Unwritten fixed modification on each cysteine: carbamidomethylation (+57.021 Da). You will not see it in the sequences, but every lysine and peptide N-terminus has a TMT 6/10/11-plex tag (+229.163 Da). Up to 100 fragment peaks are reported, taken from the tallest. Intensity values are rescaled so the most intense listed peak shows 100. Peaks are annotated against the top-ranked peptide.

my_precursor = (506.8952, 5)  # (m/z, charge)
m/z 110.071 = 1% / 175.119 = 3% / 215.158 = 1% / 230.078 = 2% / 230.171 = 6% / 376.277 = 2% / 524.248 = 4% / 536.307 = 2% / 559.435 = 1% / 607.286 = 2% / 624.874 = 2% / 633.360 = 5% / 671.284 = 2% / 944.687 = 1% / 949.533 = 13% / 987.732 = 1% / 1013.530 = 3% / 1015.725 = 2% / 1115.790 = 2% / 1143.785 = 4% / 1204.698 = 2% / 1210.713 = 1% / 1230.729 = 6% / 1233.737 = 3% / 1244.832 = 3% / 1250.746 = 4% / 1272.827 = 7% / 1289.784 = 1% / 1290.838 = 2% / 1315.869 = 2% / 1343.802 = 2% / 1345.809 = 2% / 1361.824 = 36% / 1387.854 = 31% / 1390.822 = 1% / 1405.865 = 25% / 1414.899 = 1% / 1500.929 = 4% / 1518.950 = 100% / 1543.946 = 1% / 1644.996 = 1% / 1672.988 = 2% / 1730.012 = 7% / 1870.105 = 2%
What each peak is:
376.277	y1 +K
536.307	y2 +C
633.360	y3 +P
1414.899	b8
1543.946	b9 +E
1672.988	b10 +E
1730.012	b11 +G
1644.996	a10
230.171	intact tag
Candidate: AKPTGSGKEEGPAPCK
Match confidence: 90%
PTMs: only the fixed ones
Formula: C99[13C]16H192N24[15N]4O32S
Calculated monoisotopic mass: 2529.4396 Da
Explained intensity: 9%
Bond coverage: 7 of 15
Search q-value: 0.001
Protein match: Ribosomal oxygenase 2 (RIOX2, Q8IUF8)
Protein's organism: Homo sapiens
Neutral mass: 2529.440 Da
Order taken from the database: A1-K8, P12-A13

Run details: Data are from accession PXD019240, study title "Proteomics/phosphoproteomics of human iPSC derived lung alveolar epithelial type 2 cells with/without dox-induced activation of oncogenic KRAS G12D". Source species: Homo sapiens. Experimental condition: strain: iPSC line with NKX2-1 GFP and SFTPC tdTomato reporters; material: iPSC-derived alveolar epithelial type 2 cells; genotype: doxycycline-inducible KRAS G12D in AAVS1; extract: whole proteome; tmt mix: doxycycline vs vehicle. Protein cleavage by trypsin. The instrument in this experiment was Q Exactive HF-X. Charge deconvolution was applied to those fragments whose charge was readable.